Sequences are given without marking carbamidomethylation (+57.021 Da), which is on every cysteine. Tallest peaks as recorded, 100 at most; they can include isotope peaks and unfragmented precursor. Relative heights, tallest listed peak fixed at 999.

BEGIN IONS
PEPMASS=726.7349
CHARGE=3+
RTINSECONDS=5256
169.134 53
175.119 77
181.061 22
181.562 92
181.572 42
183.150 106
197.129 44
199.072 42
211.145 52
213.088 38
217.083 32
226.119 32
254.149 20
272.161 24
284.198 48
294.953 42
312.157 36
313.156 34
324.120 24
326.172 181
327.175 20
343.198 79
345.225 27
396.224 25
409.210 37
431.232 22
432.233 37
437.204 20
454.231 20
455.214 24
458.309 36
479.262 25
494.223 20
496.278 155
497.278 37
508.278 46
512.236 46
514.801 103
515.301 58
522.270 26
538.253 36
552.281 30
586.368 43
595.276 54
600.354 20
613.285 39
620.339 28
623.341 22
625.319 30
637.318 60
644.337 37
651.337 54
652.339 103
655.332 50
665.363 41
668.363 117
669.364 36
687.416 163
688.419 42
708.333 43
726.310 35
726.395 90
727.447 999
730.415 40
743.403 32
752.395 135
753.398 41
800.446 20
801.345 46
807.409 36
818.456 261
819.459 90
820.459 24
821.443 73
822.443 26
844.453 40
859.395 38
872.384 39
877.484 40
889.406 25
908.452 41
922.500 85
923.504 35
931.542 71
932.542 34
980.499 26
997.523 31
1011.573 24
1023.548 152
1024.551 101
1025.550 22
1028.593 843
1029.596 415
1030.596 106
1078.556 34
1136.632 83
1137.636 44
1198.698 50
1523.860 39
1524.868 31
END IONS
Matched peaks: y1 +R = 175.119 | y2 +K(+42.01) = 345.225 | y3 +L = 458.309 | y4 +Q = 586.368 | y5 +T = 687.416 | y6 +M = 818.456 | y7 +I = 931.542 | y8 +P = 1028.593 | y8²⁺ = 514.801 | y9 +K(+42.01) = 1198.698 | y12 +PDL = 1523.860 | b2 +ES = 217.083 | b6 = 655.332 | b9 +PDL = 980.499 | y6-H2O = 800.446 | y8-NH3 = 1011.573 | b2-H2O = 199.072 | b3-H2O = 312.157 | b4-H2O = 409.210 | b5-H2O = 508.278 | b6-H2O = 637.318 | int(PV-CO) = 169.134 | int(LP-CO) = 183.150 | int(PV) = 197.129 | int(LP) = 211.145 | int(PD) = 213.088 | int(LK(+42.01)) = 284.198 | int(PVE) = 326.172 | int(TQL) = 343.198 | int(EPDL) = 455.214 | int(PDLK(+42.01)) = 496.278 | int(PVEPD) = 538.253 | int(PVEPDL) = 651.337 | int(PVE) iso1 = 327.175 | int(PDLK(+42.01)) iso1 = 497.278 | y8²⁺ iso1 = 515.301 | y5 iso1 = 688.419 | y6 iso1 = 819.459 | y6 iso2 = 820.459 | y7 iso1 = 932.542 | y8 iso1 = 1029.596 | y8 iso2 = 1030.596 | y12 iso1 = 1524.868
Plausible peptides: {"ESLPVEPDLK(+42.01)PIMTQLK(+42.01)R": "fairly high, 90%"}
Modifications: acetylation on K10 and acetylation on K17
Calculated mass: 2177.1766 Da
Precursor error: +2.9 ppm
Bond coverage: 11 of 17
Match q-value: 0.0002
Protein: Silencing boundary-establishment protein FUB1 (FUB1, P25659)
Residues: 101-118
Taxon: Saccharomyces cerevisiae
Residues whose order the peaks leave open: E1-S2, L3-E6, P7-L9

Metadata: Source organism: Saccharomyces cerevisiae. Sample conditions: material: cells; medium: medium lacking leucine and uracil. Peptides were generated by digestion with trypsin. Fragment spectra were generated by HCD and measured on Orbitrap Eclipse.